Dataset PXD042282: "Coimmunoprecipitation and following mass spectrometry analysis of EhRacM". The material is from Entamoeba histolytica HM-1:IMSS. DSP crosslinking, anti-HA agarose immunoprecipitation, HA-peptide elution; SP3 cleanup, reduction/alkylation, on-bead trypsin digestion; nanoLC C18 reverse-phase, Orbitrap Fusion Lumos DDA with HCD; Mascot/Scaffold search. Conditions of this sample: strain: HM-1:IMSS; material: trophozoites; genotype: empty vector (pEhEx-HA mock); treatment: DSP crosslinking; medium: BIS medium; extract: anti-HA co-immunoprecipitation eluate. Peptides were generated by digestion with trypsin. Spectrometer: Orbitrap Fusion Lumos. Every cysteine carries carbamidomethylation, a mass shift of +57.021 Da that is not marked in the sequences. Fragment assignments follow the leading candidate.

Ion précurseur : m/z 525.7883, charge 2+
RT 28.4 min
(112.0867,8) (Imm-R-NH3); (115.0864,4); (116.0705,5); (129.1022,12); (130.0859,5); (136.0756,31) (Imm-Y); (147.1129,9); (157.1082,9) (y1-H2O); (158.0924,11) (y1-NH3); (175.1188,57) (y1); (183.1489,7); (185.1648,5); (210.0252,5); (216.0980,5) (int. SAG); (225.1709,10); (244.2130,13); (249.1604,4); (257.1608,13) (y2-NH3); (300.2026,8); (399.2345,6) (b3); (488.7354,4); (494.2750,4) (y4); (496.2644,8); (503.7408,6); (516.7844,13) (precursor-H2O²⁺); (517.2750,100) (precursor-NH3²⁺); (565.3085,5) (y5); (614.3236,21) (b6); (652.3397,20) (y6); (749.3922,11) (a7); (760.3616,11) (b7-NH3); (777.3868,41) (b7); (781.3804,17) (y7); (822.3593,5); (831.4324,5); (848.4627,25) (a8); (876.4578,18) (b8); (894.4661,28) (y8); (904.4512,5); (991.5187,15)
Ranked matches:
  RLESAGYVR: confident
Modified residues: none
Formula: C45H75N15O14
Calculated mass: 1049.5618 Da
Protein match: aspartyl aminopeptidase (EHI_106690, C4MBI8)
Residues: 29-37
Organism: Entamoeba histolytica
Measured neutral mass: 1049.562 Da
Residues whose order the peaks leave open: none